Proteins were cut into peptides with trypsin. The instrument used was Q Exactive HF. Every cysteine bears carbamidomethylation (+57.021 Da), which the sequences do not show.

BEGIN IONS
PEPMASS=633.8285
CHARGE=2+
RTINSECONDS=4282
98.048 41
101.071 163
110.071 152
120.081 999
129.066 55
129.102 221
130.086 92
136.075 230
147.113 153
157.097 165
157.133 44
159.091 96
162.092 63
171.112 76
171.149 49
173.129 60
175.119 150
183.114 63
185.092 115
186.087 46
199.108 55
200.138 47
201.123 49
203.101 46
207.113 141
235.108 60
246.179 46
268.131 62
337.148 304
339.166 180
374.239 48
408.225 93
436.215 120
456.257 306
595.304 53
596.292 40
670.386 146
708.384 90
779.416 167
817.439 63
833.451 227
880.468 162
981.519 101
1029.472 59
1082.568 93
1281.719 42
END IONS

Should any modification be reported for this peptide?
No reportable modification.

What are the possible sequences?
SPTTTALCLFR (99%)

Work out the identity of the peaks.
175.119  y_1
595.304  y_4
708.384  y_5
779.416  y_6
880.468  y_7
981.519  y_8
1082.568  y_9
185.092  b_2
268.131  b_3-H2O
157.097  a_2
120.081  imm(F)

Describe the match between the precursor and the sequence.
The calculated m/z comes out at 633.8292, for an error of -1.1 ppm.

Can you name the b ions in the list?
b2.